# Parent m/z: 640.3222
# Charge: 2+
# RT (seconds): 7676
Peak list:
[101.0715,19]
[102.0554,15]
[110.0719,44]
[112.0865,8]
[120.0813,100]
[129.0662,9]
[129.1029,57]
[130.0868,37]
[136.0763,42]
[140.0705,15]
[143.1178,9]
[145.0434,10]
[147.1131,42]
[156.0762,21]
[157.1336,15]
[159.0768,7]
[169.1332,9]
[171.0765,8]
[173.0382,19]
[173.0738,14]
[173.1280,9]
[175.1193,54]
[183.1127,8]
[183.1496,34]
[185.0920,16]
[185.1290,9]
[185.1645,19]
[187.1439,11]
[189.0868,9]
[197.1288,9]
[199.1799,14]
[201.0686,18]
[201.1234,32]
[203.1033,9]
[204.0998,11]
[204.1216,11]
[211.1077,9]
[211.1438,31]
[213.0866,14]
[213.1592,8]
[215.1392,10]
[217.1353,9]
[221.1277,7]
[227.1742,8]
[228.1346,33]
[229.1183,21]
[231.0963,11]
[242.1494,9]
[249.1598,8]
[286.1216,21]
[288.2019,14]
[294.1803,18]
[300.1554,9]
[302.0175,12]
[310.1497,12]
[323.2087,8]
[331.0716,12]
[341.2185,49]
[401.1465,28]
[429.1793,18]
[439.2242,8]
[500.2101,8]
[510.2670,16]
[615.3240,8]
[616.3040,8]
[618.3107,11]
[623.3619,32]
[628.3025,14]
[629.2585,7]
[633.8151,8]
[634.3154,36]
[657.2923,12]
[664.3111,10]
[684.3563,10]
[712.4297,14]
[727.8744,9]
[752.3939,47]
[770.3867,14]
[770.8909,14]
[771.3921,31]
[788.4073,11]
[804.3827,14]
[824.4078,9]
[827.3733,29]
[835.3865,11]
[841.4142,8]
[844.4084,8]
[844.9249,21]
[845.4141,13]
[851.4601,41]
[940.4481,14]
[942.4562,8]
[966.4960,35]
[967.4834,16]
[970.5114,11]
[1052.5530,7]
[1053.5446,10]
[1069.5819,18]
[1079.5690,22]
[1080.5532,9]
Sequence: no peptide assigned

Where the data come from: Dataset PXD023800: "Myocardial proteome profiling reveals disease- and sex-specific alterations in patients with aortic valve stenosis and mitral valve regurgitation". Source species: Homo sapiens. Sample conditions: run type: pooled QC; method: Q Exactive HF-X, label-free data-dependent acquisition, unfractionated. Digestion: trypsin. How were the ions fragmented? By HCD.